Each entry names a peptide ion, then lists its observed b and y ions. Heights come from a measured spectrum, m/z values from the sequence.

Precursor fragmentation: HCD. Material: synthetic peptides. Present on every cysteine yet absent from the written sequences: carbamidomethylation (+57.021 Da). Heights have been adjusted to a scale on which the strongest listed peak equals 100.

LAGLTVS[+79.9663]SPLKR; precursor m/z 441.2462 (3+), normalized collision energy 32
175.119 84 y1
185.128 100 b2
242.150 68 b3
303.214 14 y2
416.298 9 y3
484.252 13 y8^2+
513.351 77 y4
569.305 9 y10^2+
600.383 54 y5
767.381 31 y6
967.497 9 y8

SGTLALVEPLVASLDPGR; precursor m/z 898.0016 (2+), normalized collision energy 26
246.108 8 b3
329.193 48 y3
359.193 6 b4
430.230 30 b5
444.220 6 y4
512.793 3 y10^2+
543.314 32 b6
557.304 2 y5
577.314 1 y11^2+
642.382 19 b7
644.336 9 y6
715.373 14 y7
771.425 16 b8
814.442 5 y8
927.526 2 y9
981.562 2 b10
1024.579 100 y10
1080.630 3 b11
1151.667 2 b12
1153.621 80 y11
1252.690 61 y12
1365.774 31 y13
1436.811 14 y14
1466.810 1 b15

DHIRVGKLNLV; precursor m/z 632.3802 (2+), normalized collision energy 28
118.086 2 y1
231.170 9 y2
253.093 34 b2
345.213 4 y3
366.177 11 b3
403.735 4 b7^2+
458.297 2 y4
460.277 11 b8^2+
517.299 39 b9^2+
522.278 9 b4
573.841 100 b10^2+
574.867 57 y10^2+
586.392 2 y5
678.368 5 b6
806.463 10 b7
898.583 5 y8
919.547 11 b8
1011.667 6 y9
1033.590 3 b9

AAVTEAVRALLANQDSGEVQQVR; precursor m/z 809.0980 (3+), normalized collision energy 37
143.081 23 b2
175.119 44 y1
242.150 19 b3
274.187 17 y2
343.198 10 b4
399.727 12 b8^2+
402.246 27 y3
435.246 11 b9^2+
472.240 6 b5
491.788 1 b10^2+
530.305 51 y4
543.277 8 b6
548.330 1 b11^2+
629.373 57 y5
642.346 3 b7
758.416 18 y6
798.447 19 b8
815.437 54 y7
869.484 32 b9
892.474 7 y16^2+
902.469 100 y8
942.008 7 y17^2+
977.527 15 y18^2+
982.568 44 b10
1017.496 71 y9
1042.048 11 y19^2+
1076.553 2 b21^2+
1092.572 28 y20^2+
1095.652 33 b11
1142.106 7 y21^2+
1145.555 15 y10
1166.689 21 b12
1259.597 18 y11
1280.732 12 b13
1330.635 12 y12
1443.719 5 y13
1523.818 3 b15
1556.803 2 y14
1627.840 1 y15

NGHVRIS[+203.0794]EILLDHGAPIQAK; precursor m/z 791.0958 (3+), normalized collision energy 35
147.113 47 y1
218.150 54 y2
309.131 7 b3
346.208 13 y3
411.235 45 y8^2+
468.749 9 y9^2+
556.345 100 y5
627.382 11 y6
684.404 84 y7
821.463 62 y8
872.952 10 b14^2+
908.471 24 b15^2+
936.490 45 y9
982.544 10 y16^2+
1049.574 33 y10
1096.538 10 b8
1162.658 9 y11
1550.817 21 b12

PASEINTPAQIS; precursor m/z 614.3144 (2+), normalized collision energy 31
106.050 19 y1
169.097 37 b2
219.134 75 y2
256.129 12 b3
347.193 12 y3
385.172 49 b4
498.256 55 b5
515.282 61 y5
612.299 40 b6
616.330 9 y6
713.346 100 b7
881.436 29 b9
1009.495 93 b10